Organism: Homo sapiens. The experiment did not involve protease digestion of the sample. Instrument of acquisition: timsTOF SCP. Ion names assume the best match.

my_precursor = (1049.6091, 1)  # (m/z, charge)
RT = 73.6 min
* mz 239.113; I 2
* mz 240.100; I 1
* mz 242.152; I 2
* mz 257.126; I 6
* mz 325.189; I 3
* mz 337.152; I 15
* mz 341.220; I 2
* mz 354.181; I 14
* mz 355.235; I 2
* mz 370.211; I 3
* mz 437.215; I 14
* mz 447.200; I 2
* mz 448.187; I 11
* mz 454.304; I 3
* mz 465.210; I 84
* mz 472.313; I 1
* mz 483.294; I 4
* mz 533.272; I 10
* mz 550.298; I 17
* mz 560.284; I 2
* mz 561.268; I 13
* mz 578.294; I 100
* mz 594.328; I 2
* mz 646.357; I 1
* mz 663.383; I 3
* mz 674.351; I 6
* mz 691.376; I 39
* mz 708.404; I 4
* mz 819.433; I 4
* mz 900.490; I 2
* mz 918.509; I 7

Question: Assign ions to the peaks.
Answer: b5 at 578.294 | b4 at 465.210 | b6 at 691.376 | a5 at 550.298 | b3 at 337.152 | a4 at 437.215 | int(PQQ) at 354.181 | b5-NH3 at 561.268 | b4-NH3 at 448.187 | b8 at 918.509 | int(QQ) at 257.126 | b6-NH3 at 674.351 | int(QQLL) at 483.294 | b7 at 819.433 | int(PQQLLQ) at 708.404 | y4-H2O at 454.304 | int(QQL) at 370.211 | a6 at 663.383 | int(QLL) at 355.235 | b4-H2O at 447.200 | b5-H2O at 560.284 | int(QL) at 242.152 | y3-H2O at 341.220 | b8-H2O at 900.490 | y4 at 472.313

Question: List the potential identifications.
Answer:
  [Gln->pyro-Glu]-QPQQLLQVL [confident, 99%]

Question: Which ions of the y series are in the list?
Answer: y4.

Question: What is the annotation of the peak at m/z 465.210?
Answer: Ion: b4. m/z: 465.210. Corresponds to the first 4 residues (QPQQ), charge 1+.